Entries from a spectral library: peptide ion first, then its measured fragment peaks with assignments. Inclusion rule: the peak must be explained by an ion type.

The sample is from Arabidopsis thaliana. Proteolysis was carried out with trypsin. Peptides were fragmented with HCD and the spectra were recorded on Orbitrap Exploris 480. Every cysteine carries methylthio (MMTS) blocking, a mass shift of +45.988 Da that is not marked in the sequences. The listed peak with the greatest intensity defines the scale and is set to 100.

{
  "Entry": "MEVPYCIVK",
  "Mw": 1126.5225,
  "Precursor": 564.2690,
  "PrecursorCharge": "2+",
  "masses": [129.103, 130.087, 136.076, 147.113, 169.134, 197.129, 201.124, 229.119, 233.096, 235.094, 243.081, 246.182, 261.091, 261.123, 263.089, 313.069, 359.266, 360.160, 360.193, 384.694, 410.122, 426.153, 508.264, 509.191, 523.206, 622.275, 671.328, 768.381, 867.449, 978.479, 996.493],
  "heights": [4, 3, 2, 7, 2, 2, 3, 1, 60, 1, 1, 7, 100, 12, 3, 2, 4, 5, 1, 15, 38, 2, 12, 4, 26, 14, 8, 73, 20, 2, 7],
  "label": ["y1-H2O", "y1-NH3", "imm Y", "y1", "internal-VP-CO", "internal-VP", "internal-EV-CO", "internal-EV", "a2", "internal-CI-CO", "b2-H2O", "y2", "b2", "internal-PY", "internal-CI", "internal-YC", "y3", "b3", "internal-VPY", "y6^2", "internal-PYC", "internal-YCI", "y4", "internal-VPYC", "internal-PYCI", "internal-PYCIV", "y5", "y6", "y7", "y8-H2O", "y8"]
}
Probability: 99%

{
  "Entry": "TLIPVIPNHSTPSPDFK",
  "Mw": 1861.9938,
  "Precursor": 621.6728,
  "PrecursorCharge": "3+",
  "masses": [120.081, 129.103, 130.086, 147.114, 187.145, 197.129, 215.140, 294.182, 310.214, 328.223, 506.264, 508.247, 605.285, 613.794, 661.832, 670.339, 670.840, 690.349, 768.399, 791.397, 878.430, 1015.486, 1208.577, 1209.567, 1226.586],
  "heights": [10, 14, 4, 8, 95, 73, 100, 32, 23, 7, 8, 6, 6, 26, 5, 12, 16, 20, 23, 14, 14, 9, 4, 6, 46],
  "label": ["imm F", "y1-H2O", "y1-NH3", "y1", "a2", "b2-H2O", "b2", "y2", "b3-H2O", "b3", "y4", "y9^2", "y11-NH3^2", "y11^2", "y12-NH3^2", "y12^2", "y12^2 iso1", "y6", "y14^2", "y7", "y8", "y9", "y11-H2O", "y11-NH3", "y11"]
}
Probability: 99%

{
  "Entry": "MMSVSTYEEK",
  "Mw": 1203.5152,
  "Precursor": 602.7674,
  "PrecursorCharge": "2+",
  "masses": [129.103, 130.087, 136.076, 147.113, 235.094, 263.089, 276.156, 332.110, 350.120, 387.190, 405.199, 422.158, 481.195, 568.263, 593.762, 669.311, 756.343, 855.410, 924.438, 942.444, 1055.482, 1073.486],
  "heights": [31, 10, 24, 16, 84, 30, 14, 16, 14, 7, 14, 6, 9, 17, 4, 21, 65, 21, 5, 100, 5, 24],
  "label": ["y1-H2O", "y1-NH3", "imm Y", "y1", "a2", "b2", "y2", "b3-H2O", "b3", "y3-H2O", "y3", "internal-YEE", "internal-STYE", "y4", "prec-H2O^2", "y5", "y6", "y7", "y8-H2O", "y8", "y9-H2O", "y9"]
}
Probability: 99%